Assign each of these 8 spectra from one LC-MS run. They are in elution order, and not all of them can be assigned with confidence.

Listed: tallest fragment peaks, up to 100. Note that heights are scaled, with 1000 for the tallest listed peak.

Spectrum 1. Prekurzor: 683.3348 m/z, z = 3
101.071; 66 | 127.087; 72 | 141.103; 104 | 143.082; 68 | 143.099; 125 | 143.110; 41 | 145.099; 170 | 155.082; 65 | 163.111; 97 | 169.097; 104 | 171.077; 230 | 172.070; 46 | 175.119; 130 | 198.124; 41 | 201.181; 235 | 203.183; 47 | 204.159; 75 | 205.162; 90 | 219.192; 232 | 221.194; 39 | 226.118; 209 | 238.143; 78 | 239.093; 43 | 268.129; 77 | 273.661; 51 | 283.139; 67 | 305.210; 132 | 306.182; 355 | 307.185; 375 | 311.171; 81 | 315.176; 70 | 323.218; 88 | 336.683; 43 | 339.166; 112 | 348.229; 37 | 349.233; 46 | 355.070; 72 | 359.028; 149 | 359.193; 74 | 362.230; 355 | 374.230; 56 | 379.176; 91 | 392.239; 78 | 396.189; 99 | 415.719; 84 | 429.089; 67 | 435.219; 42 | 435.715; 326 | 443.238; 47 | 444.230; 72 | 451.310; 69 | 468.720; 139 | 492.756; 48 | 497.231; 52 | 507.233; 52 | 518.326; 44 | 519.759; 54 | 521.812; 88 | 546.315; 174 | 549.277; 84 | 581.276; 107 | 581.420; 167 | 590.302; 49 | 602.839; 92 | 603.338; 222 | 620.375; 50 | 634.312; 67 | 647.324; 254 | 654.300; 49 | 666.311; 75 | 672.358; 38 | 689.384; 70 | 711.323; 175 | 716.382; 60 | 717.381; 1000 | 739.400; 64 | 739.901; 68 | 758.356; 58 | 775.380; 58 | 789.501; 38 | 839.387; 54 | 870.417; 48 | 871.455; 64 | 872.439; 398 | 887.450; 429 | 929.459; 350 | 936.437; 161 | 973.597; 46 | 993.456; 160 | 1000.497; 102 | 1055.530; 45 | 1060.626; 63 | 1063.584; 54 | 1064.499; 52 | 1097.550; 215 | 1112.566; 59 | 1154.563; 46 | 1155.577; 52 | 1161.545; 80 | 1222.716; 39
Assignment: [iTRAQ8plex]-GP[Oxidation]AGNP[Oxidation]GPAGPQGFQGM[Oxidation]R
Chance of being right: 0.75
Peak identities: 175.119 y1, 379.176 y3, 507.233 y4, 654.300 y5, 711.323 y6, 839.387 y7, 936.437 y8, 468.720 y8²⁺, 993.456 y9, 497.231 y9²⁺, 1064.499 y10, 1161.545 y11, 581.276 y11²⁺, 666.311 y13²⁺, 362.230 b1, 546.315 b3, 603.338 b4, 717.381 b5, 887.450 b7, 1055.530 b9, 1112.566 b10, 315.176 y3-CH4SO, 443.238 y4-CH4SO, 590.302 y5-CH4SO, 647.324 y6-CH4SO, 775.380 y7-CH4SO, 872.439 y8-CH4SO, 929.459 y9-CH4SO, 1000.497 y10-CH4SO, 1097.550 y11-CH4SO, 549.277 y11-CH4SO²⁺, 1154.563 y12-CH4SO, 634.312 y13-CH4SO²⁺, 870.417 b7-NH3, 518.326 a3, 689.384 a5, 226.118 int(GPA), 268.129 int(P[Oxidation]GP), 283.139 int(GPQ), 339.166 int(P[Oxidation]GPA), 396.189 int(P[Oxidation]GPAG), 101.071 immonium Q, 305.210 cleaved tag

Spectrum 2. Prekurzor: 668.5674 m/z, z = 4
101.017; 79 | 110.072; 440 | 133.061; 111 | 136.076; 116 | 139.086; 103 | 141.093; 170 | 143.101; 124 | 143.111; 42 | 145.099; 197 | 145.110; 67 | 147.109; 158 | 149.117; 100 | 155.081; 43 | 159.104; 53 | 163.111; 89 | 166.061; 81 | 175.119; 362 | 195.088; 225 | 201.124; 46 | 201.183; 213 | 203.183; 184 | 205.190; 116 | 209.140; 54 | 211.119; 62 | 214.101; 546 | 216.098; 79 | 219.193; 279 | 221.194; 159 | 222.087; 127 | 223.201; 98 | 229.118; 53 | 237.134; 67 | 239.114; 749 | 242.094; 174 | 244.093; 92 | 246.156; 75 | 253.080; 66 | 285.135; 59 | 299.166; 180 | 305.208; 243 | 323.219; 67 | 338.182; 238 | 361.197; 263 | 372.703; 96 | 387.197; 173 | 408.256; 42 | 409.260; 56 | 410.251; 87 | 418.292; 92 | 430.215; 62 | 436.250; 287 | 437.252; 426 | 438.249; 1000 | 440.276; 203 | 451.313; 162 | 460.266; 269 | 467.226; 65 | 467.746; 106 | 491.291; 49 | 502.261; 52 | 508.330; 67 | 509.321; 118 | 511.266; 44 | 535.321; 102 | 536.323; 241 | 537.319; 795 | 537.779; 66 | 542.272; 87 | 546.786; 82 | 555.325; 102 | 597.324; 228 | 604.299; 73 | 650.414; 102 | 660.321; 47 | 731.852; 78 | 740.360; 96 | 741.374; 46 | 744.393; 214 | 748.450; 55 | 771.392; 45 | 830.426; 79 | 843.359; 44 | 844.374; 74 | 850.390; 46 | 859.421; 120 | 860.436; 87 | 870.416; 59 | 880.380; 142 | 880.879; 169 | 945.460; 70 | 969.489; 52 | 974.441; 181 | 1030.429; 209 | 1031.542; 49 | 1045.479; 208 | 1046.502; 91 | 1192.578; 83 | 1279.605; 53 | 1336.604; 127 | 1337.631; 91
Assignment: [iTRAQ8plex]-THVEYSAN[Deamidated]QGSFADDFHVWR
Chance of being right: 0.90
Backbone bonds with an ion: 14 of 19
Peak identities: 175.119 y1, 361.197 y2, 460.266 y3, 597.324 y4, 299.166 y4²⁺, 744.393 y5, 372.703 y5²⁺, 859.421 y6, 430.215 y6²⁺, 974.441 y7, 1045.479 y8, 1336.604 y11, 467.746 b5²⁺, 511.266 b6²⁺, 546.786 b7²⁺, 604.299 b8²⁺, 740.360 b11²⁺, 502.261 b6-H2O²⁺, 537.779 b7-H2O²⁺, 110.072 immonium H, 136.076 immonium Y

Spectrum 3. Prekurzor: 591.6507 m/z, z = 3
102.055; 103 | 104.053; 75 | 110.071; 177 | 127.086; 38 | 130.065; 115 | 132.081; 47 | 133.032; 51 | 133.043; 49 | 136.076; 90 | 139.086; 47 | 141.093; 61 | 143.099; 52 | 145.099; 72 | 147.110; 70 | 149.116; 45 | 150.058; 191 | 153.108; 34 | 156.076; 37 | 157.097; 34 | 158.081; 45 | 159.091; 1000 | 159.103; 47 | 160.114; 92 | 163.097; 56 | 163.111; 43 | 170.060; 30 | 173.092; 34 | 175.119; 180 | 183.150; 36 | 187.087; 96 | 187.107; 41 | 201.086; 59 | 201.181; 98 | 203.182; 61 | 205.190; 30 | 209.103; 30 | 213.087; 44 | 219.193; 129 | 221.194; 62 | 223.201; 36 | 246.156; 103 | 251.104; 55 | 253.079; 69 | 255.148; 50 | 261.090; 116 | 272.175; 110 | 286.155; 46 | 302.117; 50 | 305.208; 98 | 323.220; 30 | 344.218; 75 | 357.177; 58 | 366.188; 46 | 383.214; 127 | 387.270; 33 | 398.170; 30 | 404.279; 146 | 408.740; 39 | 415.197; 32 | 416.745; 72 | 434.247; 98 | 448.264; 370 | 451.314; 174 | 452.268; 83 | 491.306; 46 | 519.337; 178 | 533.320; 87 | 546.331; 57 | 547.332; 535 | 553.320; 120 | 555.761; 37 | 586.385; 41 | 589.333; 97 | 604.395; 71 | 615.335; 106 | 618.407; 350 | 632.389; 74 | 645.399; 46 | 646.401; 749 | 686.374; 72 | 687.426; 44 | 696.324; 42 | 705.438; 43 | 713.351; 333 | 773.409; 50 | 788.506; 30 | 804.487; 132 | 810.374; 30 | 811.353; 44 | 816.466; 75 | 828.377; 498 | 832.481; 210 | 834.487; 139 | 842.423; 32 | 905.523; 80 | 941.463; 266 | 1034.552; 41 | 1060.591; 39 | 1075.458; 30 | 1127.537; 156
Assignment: [iTRAQ8plex]-E[Methyl]VVWIDC[Carbamidomethyl]GIHAR
Chance of being right: 0.90
Backbone bonds with an ion: 10 of 11
Organism: Penaeus vannamei
Peak identities: 175.119 y1, 246.156 y2, 383.214 y3, 553.320 y5, 713.351 y6, 357.177 y6²⁺, 828.377 y7, 941.463 y8, 1127.537 y9, 448.264 b1, 547.332 b2, 646.401 b3, 832.481 b4, 1060.591 b6, 366.188 y3-NH3, 696.324 y6-NH3, 810.374 y7-H2O, 811.353 y7-NH3, 555.761 y9-NH3²⁺, 519.337 a2, 618.407 a3, 804.487 a4, 209.103 int(HA), 286.155 int(VW), 415.197 int(WID), 110.071 immonium H, 133.043 immonium C(cam), 159.091 immonium W

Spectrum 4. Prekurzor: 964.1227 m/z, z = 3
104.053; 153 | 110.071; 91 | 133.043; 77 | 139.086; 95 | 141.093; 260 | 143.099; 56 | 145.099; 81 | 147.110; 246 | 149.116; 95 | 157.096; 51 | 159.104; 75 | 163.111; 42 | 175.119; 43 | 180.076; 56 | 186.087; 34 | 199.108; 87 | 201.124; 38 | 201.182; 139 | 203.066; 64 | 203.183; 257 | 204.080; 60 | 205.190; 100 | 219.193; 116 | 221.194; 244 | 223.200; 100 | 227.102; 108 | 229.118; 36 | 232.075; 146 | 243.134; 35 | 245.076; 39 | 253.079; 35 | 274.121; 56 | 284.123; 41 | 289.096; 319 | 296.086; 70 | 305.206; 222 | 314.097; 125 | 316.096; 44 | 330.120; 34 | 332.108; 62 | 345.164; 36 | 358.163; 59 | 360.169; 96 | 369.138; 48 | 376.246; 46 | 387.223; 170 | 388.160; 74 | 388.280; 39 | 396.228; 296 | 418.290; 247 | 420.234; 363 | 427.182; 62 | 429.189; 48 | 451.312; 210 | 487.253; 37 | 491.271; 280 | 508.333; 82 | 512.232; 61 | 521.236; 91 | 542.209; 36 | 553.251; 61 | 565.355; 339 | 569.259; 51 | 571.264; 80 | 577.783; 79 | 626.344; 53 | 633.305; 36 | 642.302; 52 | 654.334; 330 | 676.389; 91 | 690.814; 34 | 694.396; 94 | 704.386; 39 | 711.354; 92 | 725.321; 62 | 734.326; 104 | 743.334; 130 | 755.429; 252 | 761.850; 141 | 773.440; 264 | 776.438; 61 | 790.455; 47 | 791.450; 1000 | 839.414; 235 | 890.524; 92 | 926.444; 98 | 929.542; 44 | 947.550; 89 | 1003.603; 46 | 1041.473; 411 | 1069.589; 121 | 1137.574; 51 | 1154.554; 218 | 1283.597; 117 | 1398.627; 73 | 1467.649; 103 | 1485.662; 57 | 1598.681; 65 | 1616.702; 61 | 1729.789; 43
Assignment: no peptide assigned

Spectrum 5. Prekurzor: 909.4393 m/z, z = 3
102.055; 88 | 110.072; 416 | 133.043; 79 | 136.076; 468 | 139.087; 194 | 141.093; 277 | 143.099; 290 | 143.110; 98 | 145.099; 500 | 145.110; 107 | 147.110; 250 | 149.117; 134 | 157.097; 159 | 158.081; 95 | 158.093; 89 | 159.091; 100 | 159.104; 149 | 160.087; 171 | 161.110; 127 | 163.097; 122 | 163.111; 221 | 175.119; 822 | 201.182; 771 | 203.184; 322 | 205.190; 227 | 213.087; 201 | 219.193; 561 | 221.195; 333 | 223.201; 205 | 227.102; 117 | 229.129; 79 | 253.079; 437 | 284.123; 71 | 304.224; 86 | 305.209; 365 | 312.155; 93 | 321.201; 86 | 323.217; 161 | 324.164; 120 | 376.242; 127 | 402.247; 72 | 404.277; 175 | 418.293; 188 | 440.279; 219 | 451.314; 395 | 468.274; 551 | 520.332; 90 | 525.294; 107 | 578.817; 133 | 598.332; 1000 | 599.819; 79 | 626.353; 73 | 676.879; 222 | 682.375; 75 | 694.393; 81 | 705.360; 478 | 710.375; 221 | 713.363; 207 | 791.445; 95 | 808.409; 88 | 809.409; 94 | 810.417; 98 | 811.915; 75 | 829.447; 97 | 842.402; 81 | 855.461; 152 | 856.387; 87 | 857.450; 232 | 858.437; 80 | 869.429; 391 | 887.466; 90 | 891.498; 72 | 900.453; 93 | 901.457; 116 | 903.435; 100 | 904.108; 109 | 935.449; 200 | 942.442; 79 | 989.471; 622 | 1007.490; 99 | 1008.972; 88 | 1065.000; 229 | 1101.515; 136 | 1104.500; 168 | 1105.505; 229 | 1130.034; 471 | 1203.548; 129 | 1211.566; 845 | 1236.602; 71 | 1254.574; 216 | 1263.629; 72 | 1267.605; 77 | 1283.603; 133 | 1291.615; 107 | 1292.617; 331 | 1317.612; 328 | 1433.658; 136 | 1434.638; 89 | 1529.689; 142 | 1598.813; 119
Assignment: [iTRAQ8plex]-YGGQFPSRPDNVDFEDVD[Dehydrated]GVAR
Chance of being right: 0.85
Backbone bonds with an ion: 14 of 21
Peak identities: 175.119 y1, 402.247 y4, 598.332 y6, 713.363 y7, 842.402 y8, 989.471 y9, 1104.500 y10, 1203.548 y11, 1317.612 y12, 1529.689 y14, 935.449 y17²⁺, 1008.972 y18²⁺, 1101.515 y20²⁺, 1130.034 y21²⁺, 468.274 b1, 525.294 b2, 710.375 b4, 857.450 b5, 705.360 b10²⁺, 811.915 b12²⁺, 869.429 b13²⁺, 1007.490 b15²⁺, 1065.000 b16²⁺, 158.093 y1-NH3, 229.129 y2-NH3, 1267.605 b21-H2O²⁺, 440.279 a1, 829.447 a5, 903.435 precursor-H2O³⁺, 102.055 immonium E, 136.076 immonium Y, 1105.505 y10 13C

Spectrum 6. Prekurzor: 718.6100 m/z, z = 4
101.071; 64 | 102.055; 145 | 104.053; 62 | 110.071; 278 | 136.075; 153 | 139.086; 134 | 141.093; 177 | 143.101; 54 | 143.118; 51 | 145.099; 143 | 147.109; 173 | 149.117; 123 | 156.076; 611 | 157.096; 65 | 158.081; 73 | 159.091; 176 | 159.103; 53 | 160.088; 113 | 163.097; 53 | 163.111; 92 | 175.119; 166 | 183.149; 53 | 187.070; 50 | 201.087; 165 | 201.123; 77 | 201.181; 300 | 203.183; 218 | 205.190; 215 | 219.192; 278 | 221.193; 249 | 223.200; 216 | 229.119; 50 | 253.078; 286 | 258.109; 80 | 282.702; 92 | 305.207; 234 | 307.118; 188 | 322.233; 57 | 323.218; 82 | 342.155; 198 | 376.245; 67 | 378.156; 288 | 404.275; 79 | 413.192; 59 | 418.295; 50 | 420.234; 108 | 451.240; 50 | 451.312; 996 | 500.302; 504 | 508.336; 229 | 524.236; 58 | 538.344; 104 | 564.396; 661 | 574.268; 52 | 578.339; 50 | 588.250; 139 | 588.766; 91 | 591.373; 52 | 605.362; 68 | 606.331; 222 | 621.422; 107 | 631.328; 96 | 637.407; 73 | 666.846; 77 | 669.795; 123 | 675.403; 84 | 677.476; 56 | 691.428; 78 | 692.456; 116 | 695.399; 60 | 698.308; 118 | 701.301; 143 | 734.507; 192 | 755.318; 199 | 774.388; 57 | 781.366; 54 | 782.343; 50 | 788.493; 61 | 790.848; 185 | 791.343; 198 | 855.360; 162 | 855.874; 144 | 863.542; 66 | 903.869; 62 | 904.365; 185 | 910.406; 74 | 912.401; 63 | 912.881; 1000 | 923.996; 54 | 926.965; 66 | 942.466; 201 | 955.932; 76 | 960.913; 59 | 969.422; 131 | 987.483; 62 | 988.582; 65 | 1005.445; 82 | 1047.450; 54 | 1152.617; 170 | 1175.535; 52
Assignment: [iTRAQ8plex]-W[Dioxidation]EEEHQYGNAEDIAEGIIK[iTRAQ8plex]
Chance of being right: 0.85
Backbone bonds with an ion: 16 of 18
Organism: Penaeus vannamei
Peak identities: 451.312 y1, 564.396 y2, 282.702 y2²⁺, 677.476 y3, 734.507 y4, 863.542 y5, 781.366 b3, 910.406 b4, 1047.450 b5, 524.236 b5²⁺, 1175.535 b6, 669.795 b7²⁺, 698.308 b8²⁺, 755.318 b9²⁺, 790.848 b10²⁺, 855.360 b11²⁺, 912.881 b12²⁺, 969.422 b13²⁺, 782.343 b10-NH3²⁺, 903.869 b12-H2O²⁺, 904.365 b12-NH3²⁺, 960.913 b13-NH3²⁺, 258.109 int(AEG), 101.071 immonium Q, 102.055 immonium E, 110.071 immonium H, 136.075 immonium Y, 159.091 immonium W, 791.343 b10²⁺ 13C

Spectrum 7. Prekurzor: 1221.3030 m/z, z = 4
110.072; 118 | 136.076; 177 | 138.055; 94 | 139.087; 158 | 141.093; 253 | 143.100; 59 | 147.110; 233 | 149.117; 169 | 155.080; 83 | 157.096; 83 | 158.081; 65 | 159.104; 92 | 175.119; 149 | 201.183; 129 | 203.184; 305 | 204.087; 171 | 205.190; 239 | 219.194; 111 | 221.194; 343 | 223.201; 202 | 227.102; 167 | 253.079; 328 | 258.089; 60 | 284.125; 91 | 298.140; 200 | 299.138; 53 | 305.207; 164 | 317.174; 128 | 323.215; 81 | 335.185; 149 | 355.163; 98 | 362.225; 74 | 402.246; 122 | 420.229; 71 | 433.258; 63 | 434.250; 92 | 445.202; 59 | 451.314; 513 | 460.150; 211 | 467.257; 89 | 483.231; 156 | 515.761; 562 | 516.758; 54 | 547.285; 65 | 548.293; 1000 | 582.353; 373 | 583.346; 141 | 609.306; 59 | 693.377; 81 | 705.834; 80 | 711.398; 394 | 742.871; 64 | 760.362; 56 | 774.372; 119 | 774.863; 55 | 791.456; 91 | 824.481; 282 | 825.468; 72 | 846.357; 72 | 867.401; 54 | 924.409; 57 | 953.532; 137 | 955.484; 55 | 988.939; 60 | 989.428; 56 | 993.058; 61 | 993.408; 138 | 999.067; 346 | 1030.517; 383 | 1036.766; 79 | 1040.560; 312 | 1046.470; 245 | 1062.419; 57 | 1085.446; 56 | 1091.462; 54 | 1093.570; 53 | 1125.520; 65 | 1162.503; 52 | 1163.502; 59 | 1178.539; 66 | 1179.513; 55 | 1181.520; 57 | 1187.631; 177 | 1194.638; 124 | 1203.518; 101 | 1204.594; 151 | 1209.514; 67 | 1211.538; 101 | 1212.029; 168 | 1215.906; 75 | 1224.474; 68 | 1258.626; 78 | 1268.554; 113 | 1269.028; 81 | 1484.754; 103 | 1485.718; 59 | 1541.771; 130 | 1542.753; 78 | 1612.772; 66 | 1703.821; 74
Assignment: [iTRAQ8plex]-GADPNRN[Deamidated]WGHHWNENGASDNPC[Carbamidomethyl]SDIYAGPEAFSEIEMK[iTRAQ8plex]
Chance of being right: 0.70
Could also be: [iTRAQ8plex]-GADPN[Deamidated]RNWGHHWNENGASDNPC[Carbamidomethyl]SDIYAGPEAFSEIEMK[iTRAQ8plex], probability 0.15
Peak identities under the best match: 451.314 y1, 582.353 y2, 711.398 y3, 824.481 y4, 953.532 y5, 1040.560 y6, 1187.631 y7, 1484.754 y10, 742.871 y10²⁺, 1541.771 y11, 362.225 b1, 548.293 b3, 1030.517 b7, 515.761 b7²⁺, 705.834 b10²⁺, 774.372 b11²⁺, 867.401 b12²⁺, 988.939 b14²⁺, 693.377 y3-H2O, 284.125 int(ADP), 298.140 int(PEA), 460.150 int(PC[Carbamidomethyl]SD), 483.231 int(DPNR), 110.072 immonium H, 136.076 immonium Y

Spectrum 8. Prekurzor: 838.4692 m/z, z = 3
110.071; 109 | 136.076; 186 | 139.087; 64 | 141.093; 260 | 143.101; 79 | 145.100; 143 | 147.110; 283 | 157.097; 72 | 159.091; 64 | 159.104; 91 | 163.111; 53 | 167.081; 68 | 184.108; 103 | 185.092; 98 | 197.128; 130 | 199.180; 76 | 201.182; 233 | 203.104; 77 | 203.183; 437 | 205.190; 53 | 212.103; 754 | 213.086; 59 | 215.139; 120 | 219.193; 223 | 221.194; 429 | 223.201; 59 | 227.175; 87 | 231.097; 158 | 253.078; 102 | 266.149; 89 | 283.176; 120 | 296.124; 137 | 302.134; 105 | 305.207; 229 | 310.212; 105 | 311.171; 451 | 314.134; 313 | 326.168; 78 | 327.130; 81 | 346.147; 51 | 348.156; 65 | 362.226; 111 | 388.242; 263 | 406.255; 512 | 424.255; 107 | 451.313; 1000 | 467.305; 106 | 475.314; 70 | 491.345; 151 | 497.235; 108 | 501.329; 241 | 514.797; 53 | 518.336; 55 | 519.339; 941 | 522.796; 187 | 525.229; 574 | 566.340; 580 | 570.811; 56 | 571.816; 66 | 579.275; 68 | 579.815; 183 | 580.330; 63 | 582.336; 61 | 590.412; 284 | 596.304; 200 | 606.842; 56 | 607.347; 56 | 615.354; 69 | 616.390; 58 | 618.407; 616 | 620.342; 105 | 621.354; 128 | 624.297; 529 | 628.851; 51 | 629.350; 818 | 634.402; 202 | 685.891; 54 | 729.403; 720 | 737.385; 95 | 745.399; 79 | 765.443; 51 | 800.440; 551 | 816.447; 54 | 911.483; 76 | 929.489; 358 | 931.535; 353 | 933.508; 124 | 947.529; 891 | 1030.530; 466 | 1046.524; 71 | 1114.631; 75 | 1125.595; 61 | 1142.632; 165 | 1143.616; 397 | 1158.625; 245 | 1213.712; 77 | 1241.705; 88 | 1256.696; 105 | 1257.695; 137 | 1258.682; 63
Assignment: [iTRAQ8plex]-TIVP[Oxidation]TDPNVILTEAYDK[iTRAQ8plex]
Chance of being right: 0.35
Could also be: [iTRAQ8plex]-TIVPTDP[Oxidation]NVILTEAYDK[iTRAQ8plex], probability 0.35
Peak identities under the best match: 451.313 y1, 566.340 y2, 729.403 y3, 800.440 y4, 929.489 y5, 1030.530 y6, 1143.616 y7, 1256.696 y8, 628.851 y8²⁺, 406.255 b1, 519.339 b2, 618.407 b3, 947.529 b6, 1158.625 b8, 1257.695 b9, 911.483 y5-H2O, 1125.595 y7-H2O, 620.342 y8-NH3²⁺, 501.329 b2-H2O, 491.345 a2, 590.412 a3, 184.108 int(PN-CO), 185.092 int(DP-CO), 197.128 int(LT-H2O), 199.180 int(IL-CO), 212.103 int(PN), 213.086 int(DP), 215.139 int(LT), 227.175 int(IL), 231.097 int(TE), 296.124 int(TDP-H2O), 302.134 int(TEA), 311.171 int(PNV), 314.134 int(TDP), 327.130 int(DPN), 424.255 int(PNVI), 136.076 immonium Y

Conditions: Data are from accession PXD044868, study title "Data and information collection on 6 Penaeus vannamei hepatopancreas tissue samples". Sample: Penaeus vannamei. The sample: material: hepatopancreas; treatment: white spot syndrome virus infection; time: 12 h post infection. Digest: trypsin. Data acquired on Q Exactive HF.